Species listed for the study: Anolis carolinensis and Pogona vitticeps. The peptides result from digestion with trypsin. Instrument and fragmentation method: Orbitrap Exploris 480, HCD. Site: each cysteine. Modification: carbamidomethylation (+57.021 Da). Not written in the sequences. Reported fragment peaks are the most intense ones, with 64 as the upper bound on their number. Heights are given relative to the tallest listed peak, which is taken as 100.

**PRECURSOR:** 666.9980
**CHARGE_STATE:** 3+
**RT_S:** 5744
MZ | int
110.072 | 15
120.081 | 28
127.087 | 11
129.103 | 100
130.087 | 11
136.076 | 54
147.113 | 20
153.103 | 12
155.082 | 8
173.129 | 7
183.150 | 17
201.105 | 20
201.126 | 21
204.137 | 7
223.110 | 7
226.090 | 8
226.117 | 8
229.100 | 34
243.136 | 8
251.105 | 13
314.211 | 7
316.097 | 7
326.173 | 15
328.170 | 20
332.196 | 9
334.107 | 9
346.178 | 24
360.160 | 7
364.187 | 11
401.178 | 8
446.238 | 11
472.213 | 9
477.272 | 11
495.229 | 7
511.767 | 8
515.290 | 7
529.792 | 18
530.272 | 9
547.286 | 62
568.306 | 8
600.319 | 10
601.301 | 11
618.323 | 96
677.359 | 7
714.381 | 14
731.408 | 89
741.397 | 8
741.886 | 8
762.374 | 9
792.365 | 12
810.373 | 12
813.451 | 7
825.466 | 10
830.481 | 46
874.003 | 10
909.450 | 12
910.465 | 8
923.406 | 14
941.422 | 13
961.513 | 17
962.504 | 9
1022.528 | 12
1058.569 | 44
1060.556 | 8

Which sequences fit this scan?
YSILMDSMPMVLATNNAK, high, 99%

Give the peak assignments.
{"129.103": "y1-H2O", "618.323": "y6", "731.408": "y7", "547.286": "y5", "136.076": "imm(Y)", "830.481": "y8", "1058.569": "y10", "229.100": "int(MP)", "346.178": "b3-H2O", "201.126": "y2-NH3", "328.170": "int(PMV)", "147.113": "y1", "201.105": "int(MP-CO)", "529.792": "y10++", "961.513": "y9", "714.381": "y7-NH3", "923.406": "b8-H2O", "251.105": "b2", "941.422": "b8", "909.450": "y17-H2O++", "810.373": "b7", "792.365": "b7-H2O", "477.272": "b4", "446.238": "y4", "364.187": "b3", "601.301": "y6-NH3", "130.087": "y1-NH3", "600.319": "y6-H2O", "332.196": "y3", "334.107": "int(MDS)", "401.178": "int(ATNN)", "223.110": "a2", "316.097": "int(MDS-H2O)", "360.160": "int(LMD)", "813.451": "y8-NH3", "314.211": "int(SIL)"}

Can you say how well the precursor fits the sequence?
Calculation gives m/z 666.9948, hence an error of +4.9 ppm.

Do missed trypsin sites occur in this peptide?
None.